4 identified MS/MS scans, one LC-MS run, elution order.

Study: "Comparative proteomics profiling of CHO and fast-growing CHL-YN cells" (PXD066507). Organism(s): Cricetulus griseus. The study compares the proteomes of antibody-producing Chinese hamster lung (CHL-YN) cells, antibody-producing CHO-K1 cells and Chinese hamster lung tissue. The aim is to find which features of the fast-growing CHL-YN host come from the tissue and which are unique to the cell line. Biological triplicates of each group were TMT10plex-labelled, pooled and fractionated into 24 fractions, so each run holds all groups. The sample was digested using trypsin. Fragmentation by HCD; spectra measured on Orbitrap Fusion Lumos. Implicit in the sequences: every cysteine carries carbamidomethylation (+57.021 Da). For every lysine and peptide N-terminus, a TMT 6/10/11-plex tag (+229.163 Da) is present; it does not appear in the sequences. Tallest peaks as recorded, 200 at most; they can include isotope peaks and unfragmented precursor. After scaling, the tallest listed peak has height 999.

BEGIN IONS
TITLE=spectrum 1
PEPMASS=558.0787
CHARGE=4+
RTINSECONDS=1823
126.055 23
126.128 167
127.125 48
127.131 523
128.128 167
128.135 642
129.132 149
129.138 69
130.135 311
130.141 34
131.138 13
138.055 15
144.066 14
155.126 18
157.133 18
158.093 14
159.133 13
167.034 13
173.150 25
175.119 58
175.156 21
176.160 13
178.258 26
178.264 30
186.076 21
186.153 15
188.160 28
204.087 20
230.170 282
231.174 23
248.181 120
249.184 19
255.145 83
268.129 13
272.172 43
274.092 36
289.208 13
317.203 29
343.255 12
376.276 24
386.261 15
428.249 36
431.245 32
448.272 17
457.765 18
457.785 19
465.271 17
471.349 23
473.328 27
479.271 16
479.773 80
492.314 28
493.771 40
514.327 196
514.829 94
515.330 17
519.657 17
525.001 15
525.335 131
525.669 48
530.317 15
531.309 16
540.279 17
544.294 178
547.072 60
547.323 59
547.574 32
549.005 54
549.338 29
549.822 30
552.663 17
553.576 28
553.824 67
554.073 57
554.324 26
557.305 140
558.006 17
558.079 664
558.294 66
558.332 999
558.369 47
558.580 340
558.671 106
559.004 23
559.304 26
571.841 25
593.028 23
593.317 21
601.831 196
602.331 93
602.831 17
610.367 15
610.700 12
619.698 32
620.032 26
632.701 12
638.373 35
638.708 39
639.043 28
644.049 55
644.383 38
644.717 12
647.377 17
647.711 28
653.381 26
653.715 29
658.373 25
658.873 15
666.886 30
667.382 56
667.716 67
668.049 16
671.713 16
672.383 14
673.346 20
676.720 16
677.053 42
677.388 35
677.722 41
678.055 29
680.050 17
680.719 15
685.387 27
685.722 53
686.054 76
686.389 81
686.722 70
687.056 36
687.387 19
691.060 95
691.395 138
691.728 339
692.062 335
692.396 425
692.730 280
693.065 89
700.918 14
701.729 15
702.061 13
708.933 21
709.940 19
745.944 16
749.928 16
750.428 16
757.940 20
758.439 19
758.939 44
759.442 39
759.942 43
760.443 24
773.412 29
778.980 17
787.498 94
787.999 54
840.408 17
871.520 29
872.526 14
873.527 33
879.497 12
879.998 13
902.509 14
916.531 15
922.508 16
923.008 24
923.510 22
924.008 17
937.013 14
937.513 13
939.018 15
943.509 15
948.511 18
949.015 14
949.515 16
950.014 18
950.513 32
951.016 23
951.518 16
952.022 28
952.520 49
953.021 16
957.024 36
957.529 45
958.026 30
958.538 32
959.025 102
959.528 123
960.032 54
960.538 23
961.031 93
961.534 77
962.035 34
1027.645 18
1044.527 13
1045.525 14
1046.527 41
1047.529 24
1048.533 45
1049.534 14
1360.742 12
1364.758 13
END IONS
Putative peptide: SNQNGKDLKPSTPR (99%)
Molecular formula: C87[13C]12H168N25[15N]3O29
Calculated mass: 2228.2846 Da
Share of listed intensity explained: 48%
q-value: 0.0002
Peak assignments:
reporter ion: 126.128
reporter ion: 127.125
reporter ion: 127.131
reporter ion: 128.128
reporter ion: 128.135
reporter ion: 129.132
reporter ion: 129.138
reporter ion: 130.135
reporter ion: 130.141
reporter ion: 131.138
y1-NH3: 158.093
y1: 175.119
cleaved tag: 230.170
cleaved tag isotope: 231.174
y2-NH3: 255.145
y2: 272.172
a1: 289.208
b1: 317.203
b2: 431.245
y6++: 457.785
y7++: 514.327
y7++ isotope: 514.829
y7++ 2nd isotope: 515.330
y10+++: 519.657
internal-GKD: 530.317
a3: 531.309
y5-NH3: 540.279
precursor-H2O++++: 553.576
precursor-NH3++++: 553.824
precursor-NH3++++ isotope: 554.073
precursor-NH3++++ 2nd isotope: 554.324
precursor++++: 558.079
precursor++++ isotope: 558.332
precursor++++ 2nd isotope: 558.580
y8++: 571.841
b7-NH3++: 593.317
b7++: 601.831
b7++ isotope: 602.331
b7++ 2nd isotope: 602.831
b11+++: 619.698
b11+++ isotope: 620.032
y13+++: 638.373
y13+++ isotope: 638.708
y13+++ 2nd isotope: 639.043
b12+++: 653.381
b12+++ isotope: 653.715
b8++: 658.373
b8++ isotope: 658.873
b4: 673.346
y10++: 778.980
y7: 1027.645

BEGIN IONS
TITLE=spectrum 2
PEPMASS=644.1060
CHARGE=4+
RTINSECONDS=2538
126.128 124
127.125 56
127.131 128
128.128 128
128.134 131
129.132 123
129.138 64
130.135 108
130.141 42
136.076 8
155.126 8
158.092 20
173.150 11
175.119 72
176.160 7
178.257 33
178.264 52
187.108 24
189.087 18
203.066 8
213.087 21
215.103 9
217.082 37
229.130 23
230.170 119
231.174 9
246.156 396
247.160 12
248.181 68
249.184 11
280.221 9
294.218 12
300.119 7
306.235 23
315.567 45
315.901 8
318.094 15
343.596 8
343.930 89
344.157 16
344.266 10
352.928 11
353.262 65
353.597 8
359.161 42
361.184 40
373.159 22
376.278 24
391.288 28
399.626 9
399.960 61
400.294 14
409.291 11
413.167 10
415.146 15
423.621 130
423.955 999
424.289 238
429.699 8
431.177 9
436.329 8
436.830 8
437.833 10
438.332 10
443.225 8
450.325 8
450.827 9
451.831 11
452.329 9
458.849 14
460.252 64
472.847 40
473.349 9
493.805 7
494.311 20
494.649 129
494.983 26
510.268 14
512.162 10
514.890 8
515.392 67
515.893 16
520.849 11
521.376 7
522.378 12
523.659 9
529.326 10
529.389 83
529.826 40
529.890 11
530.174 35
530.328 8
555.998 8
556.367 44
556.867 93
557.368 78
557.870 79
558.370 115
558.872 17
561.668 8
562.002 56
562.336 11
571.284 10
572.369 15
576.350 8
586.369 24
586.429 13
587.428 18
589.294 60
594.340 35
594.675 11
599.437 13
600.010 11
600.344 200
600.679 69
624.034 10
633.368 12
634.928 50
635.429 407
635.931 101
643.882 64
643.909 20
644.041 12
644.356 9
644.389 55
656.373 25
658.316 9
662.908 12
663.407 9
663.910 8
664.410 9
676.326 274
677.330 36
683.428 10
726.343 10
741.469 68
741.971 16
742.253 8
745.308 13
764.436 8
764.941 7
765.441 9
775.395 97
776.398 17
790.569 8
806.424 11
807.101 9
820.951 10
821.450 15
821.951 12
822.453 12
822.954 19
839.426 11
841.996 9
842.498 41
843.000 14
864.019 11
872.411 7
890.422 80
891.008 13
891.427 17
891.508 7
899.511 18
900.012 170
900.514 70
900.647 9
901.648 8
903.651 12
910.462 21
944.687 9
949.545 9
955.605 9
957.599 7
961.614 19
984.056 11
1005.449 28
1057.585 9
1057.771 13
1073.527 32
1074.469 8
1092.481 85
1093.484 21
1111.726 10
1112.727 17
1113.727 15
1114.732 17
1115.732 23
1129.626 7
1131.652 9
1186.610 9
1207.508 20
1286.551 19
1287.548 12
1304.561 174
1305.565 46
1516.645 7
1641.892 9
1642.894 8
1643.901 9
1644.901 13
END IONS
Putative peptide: KKIPDPDSDDVSEVDAR (99%)
Molecular formula: C102[13C]12H188N25[15N]3O38
Calculated mass: 2572.3953 Da
Share of listed intensity explained: 72%
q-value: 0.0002
Peak assignments:
reporter ion: 126.128
reporter ion: 127.125
reporter ion: 127.131
reporter ion: 128.128
reporter ion: 128.134
reporter ion: 129.132
reporter ion: 129.138
reporter ion: 130.135
reporter ion: 130.141
y1-NH3: 158.092
y1: 175.119
internal-VS: 187.108
internal-SE-CO: 189.087
internal-DS: 203.066
internal-PD: 213.087
internal-DV: 215.103
internal-SE: 217.082
y2-NH3: 229.130
cleaved tag: 230.170
cleaved tag isotope: 231.174
y2: 246.156
y2 isotope: 247.160
b1++: 294.218
internal-PDS: 300.119
b2+++: 315.567
b2+++ isotope: 315.901
internal-DSD: 318.094
y3-NH3: 344.157
b3+++: 353.262
b3+++ isotope: 353.597
y3: 361.184
internal-DPDS: 415.146
b5+++: 423.955
b5+++ isotope: 424.289
internal-DVSE: 431.177
y4-NH3: 443.225
y4: 460.252
b2++: 472.847
b2++ isotope: 473.349
b7+++: 494.649
b7+++ isotope: 494.983
b8+++: 523.659
b3++: 529.389
b3++ isotope: 529.890
internal-PDSDD: 530.174
b9+++: 562.002
b9+++ isotope: 562.336
y5-H2O: 571.284
b1: 587.428
y5: 589.294
b10+++: 600.344
b10+++ isotope: 600.679
b11+++: 633.368
b5++: 635.429
b5++ isotope: 635.931
y6-H2O: 658.316
y6: 676.326
y6 isotope: 677.330
internal-KIPD: 683.428
b7++: 741.469
b7++ isotope: 741.971
y7: 775.395
y7 isotope: 776.398
b9++: 842.498
b9++ isotope: 843.000
y8-H2O: 872.411
y8: 890.422
b10-H2O++: 891.008
y8 isotope: 891.427
b10-H2O++ isotope: 891.508
b10++: 900.012
b10++ isotope: 900.514
b2: 944.687
b11++: 949.545
b12-H2O++: 984.056
y9: 1005.449
b13++: 1057.585
b3: 1057.771
y10-H2O: 1074.469
y10: 1092.481
y10 isotope: 1093.484
y11: 1207.508
y12-H2O: 1286.551
y12-H2O isotope: 1287.548
y12: 1304.561
y12 isotope: 1305.565
y14: 1516.645

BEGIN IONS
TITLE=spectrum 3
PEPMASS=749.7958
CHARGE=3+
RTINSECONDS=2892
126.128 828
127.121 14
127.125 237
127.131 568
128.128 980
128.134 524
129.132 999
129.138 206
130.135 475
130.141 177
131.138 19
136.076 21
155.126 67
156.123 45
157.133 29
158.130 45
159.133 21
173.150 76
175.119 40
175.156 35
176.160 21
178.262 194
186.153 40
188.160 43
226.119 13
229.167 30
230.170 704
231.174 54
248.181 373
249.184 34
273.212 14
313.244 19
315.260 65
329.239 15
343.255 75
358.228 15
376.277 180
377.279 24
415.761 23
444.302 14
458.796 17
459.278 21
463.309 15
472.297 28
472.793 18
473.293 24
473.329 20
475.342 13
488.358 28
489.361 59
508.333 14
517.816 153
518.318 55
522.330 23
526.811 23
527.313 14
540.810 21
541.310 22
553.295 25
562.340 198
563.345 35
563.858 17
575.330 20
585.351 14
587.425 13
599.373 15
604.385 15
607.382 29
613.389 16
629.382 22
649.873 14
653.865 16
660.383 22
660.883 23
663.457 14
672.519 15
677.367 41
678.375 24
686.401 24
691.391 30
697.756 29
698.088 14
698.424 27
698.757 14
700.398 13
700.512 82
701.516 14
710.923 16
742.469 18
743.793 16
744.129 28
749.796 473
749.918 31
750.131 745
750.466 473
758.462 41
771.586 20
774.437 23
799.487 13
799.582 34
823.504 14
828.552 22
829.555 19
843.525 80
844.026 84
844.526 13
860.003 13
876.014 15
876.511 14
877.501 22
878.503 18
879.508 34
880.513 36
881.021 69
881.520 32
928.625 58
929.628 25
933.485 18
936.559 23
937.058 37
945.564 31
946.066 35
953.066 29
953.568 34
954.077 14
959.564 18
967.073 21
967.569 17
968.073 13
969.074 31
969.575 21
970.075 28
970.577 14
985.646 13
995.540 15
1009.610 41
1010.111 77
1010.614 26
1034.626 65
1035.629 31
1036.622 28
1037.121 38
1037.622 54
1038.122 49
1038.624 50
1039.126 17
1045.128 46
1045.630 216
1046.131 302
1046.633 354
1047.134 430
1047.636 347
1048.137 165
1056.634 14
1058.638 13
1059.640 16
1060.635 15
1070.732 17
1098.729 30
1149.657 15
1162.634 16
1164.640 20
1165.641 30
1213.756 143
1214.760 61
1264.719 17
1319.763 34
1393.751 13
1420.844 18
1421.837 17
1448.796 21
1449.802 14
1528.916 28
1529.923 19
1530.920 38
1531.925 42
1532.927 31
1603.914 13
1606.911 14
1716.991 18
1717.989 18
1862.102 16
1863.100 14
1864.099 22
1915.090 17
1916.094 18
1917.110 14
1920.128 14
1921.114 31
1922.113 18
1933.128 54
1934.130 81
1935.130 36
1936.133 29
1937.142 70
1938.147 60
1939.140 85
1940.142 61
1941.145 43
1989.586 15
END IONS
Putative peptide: LKVEGLDKDGEK (99%)
Molecular formula: C89[13C]16H179N19[15N]4O29
Calculated mass: 2246.3657 Da
Share of listed intensity explained: 61%
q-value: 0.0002
Peak assignments:
reporter ion: 126.128
reporter ion: 127.121
reporter ion: 127.125
reporter ion: 127.131
reporter ion: 128.128
reporter ion: 128.134
reporter ion: 129.132
reporter ion: 129.138
reporter ion: 130.135
reporter ion: 130.141
reporter ion: 131.138
cleaved tag: 230.170
cleaved tag isotope: 231.174
a1: 315.260
b1: 343.255
y1: 376.277
y1 isotope: 377.279
y5++: 517.816
y5++ isotope: 518.318
y3: 562.340
y3 isotope: 563.345
y6++: 575.330
b7++: 607.382
y8++: 660.383
y8++ isotope: 660.883
a2: 672.519
y4: 677.367
y4 isotope: 678.375
b2: 700.512
b2 isotope: 701.516
precursor-H2O+++: 743.793
precursor-H2O+++ isotope: 744.129
precursor+++: 749.796
precursor+++ isotope: 750.131
precursor+++ 2nd isotope: 750.466
a3: 771.586
y10++: 774.437
b3: 799.582
b9++: 843.525
b9++ isotope: 844.026
b9++ 2nd isotope: 844.526
b4: 928.625
b4 isotope: 929.628
b11++: 936.559
b11++ isotope: 937.058
y11++: 953.066
y11++ isotope: 953.568
y11++ 2nd isotope: 954.077
b5: 985.646
y5: 1034.626
y5 isotope: 1035.629
a6: 1070.732
b6: 1098.729
y6: 1149.657
b7: 1213.756
b7 isotope: 1214.760
y8: 1319.763
y9: 1448.796
y9 isotope: 1449.802

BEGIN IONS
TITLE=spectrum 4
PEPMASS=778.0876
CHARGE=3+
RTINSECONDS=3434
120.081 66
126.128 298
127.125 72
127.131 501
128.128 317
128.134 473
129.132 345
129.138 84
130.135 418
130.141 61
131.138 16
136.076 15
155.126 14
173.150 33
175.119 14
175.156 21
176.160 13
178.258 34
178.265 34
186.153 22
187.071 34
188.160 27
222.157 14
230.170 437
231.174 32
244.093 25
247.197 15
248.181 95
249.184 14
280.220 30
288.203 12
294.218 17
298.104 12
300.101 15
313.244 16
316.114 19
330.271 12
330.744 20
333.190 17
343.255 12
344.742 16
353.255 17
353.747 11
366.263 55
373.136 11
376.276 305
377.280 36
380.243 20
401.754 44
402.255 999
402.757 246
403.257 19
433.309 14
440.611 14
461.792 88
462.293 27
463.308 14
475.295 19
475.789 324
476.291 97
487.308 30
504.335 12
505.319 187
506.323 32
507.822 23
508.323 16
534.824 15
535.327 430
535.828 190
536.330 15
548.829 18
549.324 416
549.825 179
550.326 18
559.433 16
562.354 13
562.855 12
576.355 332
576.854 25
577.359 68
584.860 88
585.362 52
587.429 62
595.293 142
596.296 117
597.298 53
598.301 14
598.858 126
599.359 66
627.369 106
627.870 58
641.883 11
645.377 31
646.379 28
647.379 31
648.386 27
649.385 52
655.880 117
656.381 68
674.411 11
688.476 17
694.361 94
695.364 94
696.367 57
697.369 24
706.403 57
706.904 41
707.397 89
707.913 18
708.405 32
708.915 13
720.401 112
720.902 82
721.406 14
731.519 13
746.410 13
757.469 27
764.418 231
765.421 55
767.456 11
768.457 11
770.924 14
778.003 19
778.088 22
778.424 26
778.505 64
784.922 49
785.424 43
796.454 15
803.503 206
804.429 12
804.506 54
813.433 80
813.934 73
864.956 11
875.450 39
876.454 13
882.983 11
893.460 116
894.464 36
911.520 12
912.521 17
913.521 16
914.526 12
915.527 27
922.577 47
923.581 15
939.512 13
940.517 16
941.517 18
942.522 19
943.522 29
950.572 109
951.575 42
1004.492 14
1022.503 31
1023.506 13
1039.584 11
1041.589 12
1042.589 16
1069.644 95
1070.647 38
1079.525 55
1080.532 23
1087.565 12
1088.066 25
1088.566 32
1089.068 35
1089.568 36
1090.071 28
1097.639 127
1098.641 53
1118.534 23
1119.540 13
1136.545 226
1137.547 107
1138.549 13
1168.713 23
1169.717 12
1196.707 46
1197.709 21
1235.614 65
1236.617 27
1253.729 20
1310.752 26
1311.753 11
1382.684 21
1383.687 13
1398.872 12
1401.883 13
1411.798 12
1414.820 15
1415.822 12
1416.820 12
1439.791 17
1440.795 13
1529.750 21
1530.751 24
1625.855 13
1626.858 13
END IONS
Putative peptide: KTDFFVGGEEGMAEK (99%)
Molecular formula: C96[13C]12H169N20[15N]3O31S
Calculated mass: 2331.2389 Da
Share of listed intensity explained: 75%
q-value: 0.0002
Peak assignments:
imm. F: 120.081
reporter ion: 126.128
reporter ion: 127.125
reporter ion: 127.131
reporter ion: 128.128
reporter ion: 128.134
reporter ion: 129.132
reporter ion: 129.138
reporter ion: 130.135
reporter ion: 130.141
reporter ion: 131.138
internal-GE: 187.071
cleaved tag: 230.170
cleaved tag isotope: 231.174
internal-GGE: 244.093
b1++: 294.218
internal-GEE-H2O: 298.104
internal-GEE: 316.114
b2++: 344.742
internal-GGEE: 373.136
y1: 376.276
y1 isotope: 377.280
b3++: 402.255
b3++ isotope: 402.757
b3++ 2nd isotope: 403.257
b4++: 475.789
b4++ isotope: 476.291
y2-H2O: 487.308
y2: 505.319
y2 isotope: 506.323
b5++: 549.324
b5++ isotope: 549.825
b5++ 2nd isotope: 550.326
a1: 559.433
y3: 576.355
y3 isotope: 577.359
b1: 587.429
b6++: 598.858
b6++ isotope: 599.359
b7++: 627.369
b7++ isotope: 627.870
b8++: 655.880
b8++ isotope: 656.381
b2: 688.476
y4: 707.397
y4 isotope: 708.405
b9++: 720.401
b9++ isotope: 720.902
b9++ 2nd isotope: 721.406
y5-H2O: 746.410
y5: 764.418
y5 isotope: 765.421
precursor+++: 778.088
precursor+++ isotope: 778.424
b10++: 784.922
b10++ isotope: 785.424
b3: 803.503
b11-H2O++: 804.429
b3 isotope: 804.506
b11++: 813.433
b11++ isotope: 813.934
y6-H2O: 875.450
y6-H2O isotope: 876.454
y6: 893.460
y6 isotope: 894.464
a4: 922.577
a4 isotope: 923.581
b4: 950.572
b4 isotope: 951.575
y7-H2O: 1004.492
y7: 1022.503
y7 isotope: 1023.506
a5: 1069.644
a5 isotope: 1070.647
y8: 1079.525
y8 isotope: 1080.532
b5: 1097.639
b5 isotope: 1098.641
y9-H2O: 1118.534
y9-H2O isotope: 1119.540
y9: 1136.545
y9 isotope: 1137.547
y9 2nd isotope: 1138.549
a6: 1168.713
a6 isotope: 1169.717
b6: 1196.707
b6 isotope: 1197.709
y10: 1235.614
y10 isotope: 1236.617
b7: 1253.729
b8: 1310.752
b8 isotope: 1311.753
y11: 1382.684
y11 isotope: 1383.687
a9: 1411.798
b9: 1439.791
b9 isotope: 1440.795
y12: 1529.750
y12 isotope: 1530.751
b11: 1625.855
b11 isotope: 1626.858